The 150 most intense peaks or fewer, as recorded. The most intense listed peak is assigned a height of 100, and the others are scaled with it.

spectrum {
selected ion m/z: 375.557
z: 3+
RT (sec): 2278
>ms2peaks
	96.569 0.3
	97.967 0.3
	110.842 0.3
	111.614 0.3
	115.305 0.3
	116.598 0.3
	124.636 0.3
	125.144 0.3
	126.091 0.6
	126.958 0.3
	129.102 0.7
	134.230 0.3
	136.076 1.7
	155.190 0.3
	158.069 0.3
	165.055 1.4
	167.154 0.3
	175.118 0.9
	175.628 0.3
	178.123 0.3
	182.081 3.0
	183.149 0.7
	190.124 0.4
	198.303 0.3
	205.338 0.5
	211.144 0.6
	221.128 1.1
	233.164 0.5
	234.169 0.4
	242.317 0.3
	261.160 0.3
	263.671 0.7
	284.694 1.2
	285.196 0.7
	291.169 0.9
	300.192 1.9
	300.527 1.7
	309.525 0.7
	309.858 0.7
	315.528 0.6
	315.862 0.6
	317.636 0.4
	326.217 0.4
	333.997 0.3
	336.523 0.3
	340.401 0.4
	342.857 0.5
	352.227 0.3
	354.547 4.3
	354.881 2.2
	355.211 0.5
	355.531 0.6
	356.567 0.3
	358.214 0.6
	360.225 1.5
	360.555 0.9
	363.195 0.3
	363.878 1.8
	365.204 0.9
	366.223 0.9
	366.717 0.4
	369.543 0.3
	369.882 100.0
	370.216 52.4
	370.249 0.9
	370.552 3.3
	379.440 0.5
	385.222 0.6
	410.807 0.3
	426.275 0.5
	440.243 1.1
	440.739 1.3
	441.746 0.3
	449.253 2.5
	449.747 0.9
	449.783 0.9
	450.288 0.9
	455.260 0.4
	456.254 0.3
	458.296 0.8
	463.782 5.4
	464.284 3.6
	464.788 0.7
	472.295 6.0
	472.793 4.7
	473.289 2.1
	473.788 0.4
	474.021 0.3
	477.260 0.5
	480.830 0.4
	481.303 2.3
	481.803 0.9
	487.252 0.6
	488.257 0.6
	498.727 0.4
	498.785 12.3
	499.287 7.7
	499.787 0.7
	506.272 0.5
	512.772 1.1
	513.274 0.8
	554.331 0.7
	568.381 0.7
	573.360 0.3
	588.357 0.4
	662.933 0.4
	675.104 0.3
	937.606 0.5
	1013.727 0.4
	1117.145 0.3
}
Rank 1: KVQGKRFVY, probability 0.90
Modifications: none
Theoretical neutral mass: 1123.6502 Da
Explained intensity: 77%
Order taken from the database: G4-V8
Peak annotations:
ion	m/z
p-NH3 3+	369.882
p-NH3 3+ isotope	370.216
y8 2+	498.785
y8 2+ isotope	499.287
b8 2+	472.295
b8-NH3 2+	463.782
b8 2+ isotope	472.793
b8-NH3 2+ isotope	464.284
p-NH3 3+ 2nd isotope	370.552
y1	182.081
y7 2+	449.253
Imm-Y	136.076
y7-NH3 2+	440.739
y8 2+ 2nd isotope	499.787
b8-NH3 2+ 2nd isotope	464.788
b2-NH3	211.144
y6 2+	385.222

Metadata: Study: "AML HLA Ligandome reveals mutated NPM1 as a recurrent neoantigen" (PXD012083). The material is from Homo sapiens. Sample conditions: material: peripheral blood mononuclear cells; clinical group: acute myeloid leukemia; extract: HLA-bound peptides (immunoprecipitation). No protease was used to prepare these peptides. Ion dissociation was performed by CID.